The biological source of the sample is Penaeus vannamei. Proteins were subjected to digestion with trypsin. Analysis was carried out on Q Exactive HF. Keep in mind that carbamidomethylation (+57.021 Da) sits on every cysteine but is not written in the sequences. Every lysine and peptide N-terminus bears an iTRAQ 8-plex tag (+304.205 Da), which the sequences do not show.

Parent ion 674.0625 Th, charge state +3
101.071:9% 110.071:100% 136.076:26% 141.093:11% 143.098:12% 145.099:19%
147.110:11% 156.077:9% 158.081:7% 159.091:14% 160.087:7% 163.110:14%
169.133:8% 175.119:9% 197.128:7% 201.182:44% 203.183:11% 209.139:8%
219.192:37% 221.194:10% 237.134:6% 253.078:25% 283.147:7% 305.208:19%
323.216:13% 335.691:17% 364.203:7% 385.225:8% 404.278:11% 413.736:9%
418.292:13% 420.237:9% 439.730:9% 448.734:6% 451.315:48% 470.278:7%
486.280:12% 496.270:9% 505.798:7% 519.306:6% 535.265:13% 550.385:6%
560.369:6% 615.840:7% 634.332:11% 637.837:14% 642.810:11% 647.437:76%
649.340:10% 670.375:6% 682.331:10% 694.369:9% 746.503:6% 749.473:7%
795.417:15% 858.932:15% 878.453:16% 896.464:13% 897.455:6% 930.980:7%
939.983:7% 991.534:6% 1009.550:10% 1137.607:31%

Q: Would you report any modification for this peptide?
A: No, nothing to report.

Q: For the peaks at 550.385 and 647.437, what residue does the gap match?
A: They sit 97.052 apart, and that matches proline (P) (residue mass 97.053).

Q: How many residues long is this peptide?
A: It has 12 residues.

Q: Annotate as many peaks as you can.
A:
y1	451.315
y2	550.385
y3	647.437
y4	746.503
b1	420.237
b2	535.265
b3	682.331
b4	795.417
b5	896.464
b6	1009.550
b7	1137.607
b8^2	637.837
b5-18	878.453
b6-18	991.534
immonium Q	101.071
immonium H	110.071

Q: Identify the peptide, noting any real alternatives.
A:
#1 DDFLTLQHVPVK (prob. 0.99)

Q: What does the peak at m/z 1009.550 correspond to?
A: The peak at m/z 1009.550 is b6: the first 6 residues (DDFLTL), charge 1+.

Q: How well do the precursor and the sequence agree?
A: Computed m/z 674.0611, giving +2.1 ppm error.

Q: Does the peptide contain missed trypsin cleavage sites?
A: None.